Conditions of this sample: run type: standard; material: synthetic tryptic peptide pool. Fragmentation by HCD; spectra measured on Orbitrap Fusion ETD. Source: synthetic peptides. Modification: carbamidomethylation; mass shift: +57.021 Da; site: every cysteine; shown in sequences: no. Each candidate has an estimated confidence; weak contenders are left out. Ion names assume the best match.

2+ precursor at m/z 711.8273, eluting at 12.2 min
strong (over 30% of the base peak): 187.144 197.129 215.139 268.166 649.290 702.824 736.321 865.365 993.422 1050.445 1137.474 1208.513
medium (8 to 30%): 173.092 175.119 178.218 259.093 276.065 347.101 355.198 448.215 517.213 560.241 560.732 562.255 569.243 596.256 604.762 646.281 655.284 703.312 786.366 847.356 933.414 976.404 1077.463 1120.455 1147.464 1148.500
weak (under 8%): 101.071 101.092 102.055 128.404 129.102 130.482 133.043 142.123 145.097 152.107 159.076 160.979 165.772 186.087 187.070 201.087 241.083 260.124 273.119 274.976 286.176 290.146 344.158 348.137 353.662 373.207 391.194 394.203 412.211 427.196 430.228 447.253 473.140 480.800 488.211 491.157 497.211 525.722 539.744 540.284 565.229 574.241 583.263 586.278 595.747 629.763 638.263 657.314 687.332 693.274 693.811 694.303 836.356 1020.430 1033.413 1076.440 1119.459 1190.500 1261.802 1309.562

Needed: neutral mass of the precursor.
M = (m/z − 1.00728) × 2 = 1421.640 Da.

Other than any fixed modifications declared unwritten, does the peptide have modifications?
No modification to report.

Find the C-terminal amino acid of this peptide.
Arginine, i.e. R.

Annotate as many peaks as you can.
y1 +R 175.119; y2 +D 290.146; y3 +T 391.194; y4 +G 448.215; y5 +N 562.255; y6 +S 649.290; y7 +S 736.321; y8 +E 865.365; y9 +Q 993.422; y9^2 497.211; y10 +G 1050.445; y10^2 525.722; y11 +S 1137.474; y11^2 569.243; y12 +A 1208.513; y12^2 604.762; y13 +T 1309.562; y13^2 655.284; b2 +LT 215.139; b3 +A 286.176; b4 +S 373.207; b5 +G 430.228; b7 +QE 687.332; y2-NH3 273.119; y8-H2O 847.356; y9-NH3 976.404; y9-H2O^2 488.211; y10-NH3 1033.413; y10-NH3^2 517.213; y11-H2O 1119.459; y11-NH3 1120.455; y11-H2O^2 560.241; y11-NH3^2 560.732; y12-H2O 1190.500; y13-H2O^2 646.281; b2-H2O 197.129; b3-H2O 268.166; b4-H2O 355.198; a2 187.144; precursor-H2O^2 702.824; precursor-NH3^2 703.312; internal TA-CO 145.097; internal AS 159.076; internal TA 173.092; internal GQ 186.087; internal TAS 260.124; internal ASGQ 344.158; immonium Q 101.071; immonium E 102.055

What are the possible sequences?
LTASGQESSNGTDR (prob. 0.99)

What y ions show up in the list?
y1, y2, y3, y4, y5, y6, y7, y8, y9, y10, y11, y12 and y13.

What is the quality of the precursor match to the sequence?
The error is +1.3 ppm relative to the theoretical m/z of 711.8264.

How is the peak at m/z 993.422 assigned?
The m/z 993.422 peak is y9, meaning the last 9 residues (QESSNGTDR), charge 1+.

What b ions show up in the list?
b2, b3, b4, b5 and b7.